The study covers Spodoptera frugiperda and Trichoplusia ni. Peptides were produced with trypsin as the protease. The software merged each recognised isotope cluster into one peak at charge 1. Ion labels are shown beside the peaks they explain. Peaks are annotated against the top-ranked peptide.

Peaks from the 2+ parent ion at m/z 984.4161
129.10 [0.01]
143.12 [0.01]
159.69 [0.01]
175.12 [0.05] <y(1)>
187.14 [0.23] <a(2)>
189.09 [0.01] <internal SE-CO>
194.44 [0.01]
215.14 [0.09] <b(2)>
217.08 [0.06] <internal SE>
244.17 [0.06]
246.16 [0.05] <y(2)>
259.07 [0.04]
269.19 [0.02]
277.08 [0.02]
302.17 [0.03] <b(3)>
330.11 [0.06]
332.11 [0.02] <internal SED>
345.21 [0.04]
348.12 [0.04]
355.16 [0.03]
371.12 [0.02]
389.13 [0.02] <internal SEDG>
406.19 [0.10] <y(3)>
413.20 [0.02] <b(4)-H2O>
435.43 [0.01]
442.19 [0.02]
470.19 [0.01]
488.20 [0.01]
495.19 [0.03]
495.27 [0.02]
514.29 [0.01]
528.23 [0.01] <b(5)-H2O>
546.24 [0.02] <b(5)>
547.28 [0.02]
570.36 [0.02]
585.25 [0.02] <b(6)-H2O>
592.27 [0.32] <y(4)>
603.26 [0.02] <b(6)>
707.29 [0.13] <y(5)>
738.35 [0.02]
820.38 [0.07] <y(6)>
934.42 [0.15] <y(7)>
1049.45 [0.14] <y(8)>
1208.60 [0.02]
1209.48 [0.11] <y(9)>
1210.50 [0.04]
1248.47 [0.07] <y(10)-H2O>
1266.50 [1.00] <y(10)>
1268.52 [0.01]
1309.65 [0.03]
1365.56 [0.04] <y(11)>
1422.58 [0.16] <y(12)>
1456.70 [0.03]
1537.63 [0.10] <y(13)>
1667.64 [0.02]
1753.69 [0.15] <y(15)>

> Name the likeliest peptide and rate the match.
TLSEDGVGC(+57.02)DNLDWC(+57.02)AR (0.99)

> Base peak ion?
The signal at m/z 1266.50 corresponds to y(10), namely the last 10 residues (GCDNLDWCAR), charge 1+.

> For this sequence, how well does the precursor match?
A theoretical m/z of 984.4147 puts the error at +1.4 ppm.

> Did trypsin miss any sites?
No, none.

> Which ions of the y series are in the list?
y1, y2, y3, y4, y5, y6, y7, y8, y9, y10, y11, y12, y13 and y15.